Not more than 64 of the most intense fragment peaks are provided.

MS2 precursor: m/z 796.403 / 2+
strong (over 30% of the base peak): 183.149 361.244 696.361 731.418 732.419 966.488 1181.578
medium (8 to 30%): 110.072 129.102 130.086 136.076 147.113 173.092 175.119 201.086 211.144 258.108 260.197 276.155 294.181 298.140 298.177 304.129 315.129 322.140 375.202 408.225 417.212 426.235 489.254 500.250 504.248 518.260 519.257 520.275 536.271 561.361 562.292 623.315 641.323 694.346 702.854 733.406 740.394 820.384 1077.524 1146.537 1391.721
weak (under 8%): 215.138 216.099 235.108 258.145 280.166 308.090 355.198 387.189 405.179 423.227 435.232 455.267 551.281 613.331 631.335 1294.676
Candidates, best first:
1. AEPISQPEVHVEEK: high
PTMs: none; Formula: C69H110N18O25; Calculated mass: 1590.7890 Da; Explained intensity: 40%; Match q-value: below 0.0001; Species: Danio rerio
Assigned peaks:
147.11: y1
276.16: y2
641.32: y5
740.39: y6
966.49: y8
1181.58: y10
1391.72: y12
696.36: y12++
201.09: b2
298.14: b3
129.10: y1-H2O
130.09: y1-NH3
258.15: y2-H2O
387.19: y3-H2O
623.32: y5-H2O
1077.52: y9-NH3
173.09: a2
280.17: internal-PIS-H2O
298.18: internal-PIS
426.24: internal-PISQ
110.07: Imm-H

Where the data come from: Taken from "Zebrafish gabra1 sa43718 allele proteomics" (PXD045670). The specimen is from Danio rerio. Sample conditions: material: whole brain homogenate. Digestion protease: trypsin. MS/MS acquired on Q Exactive.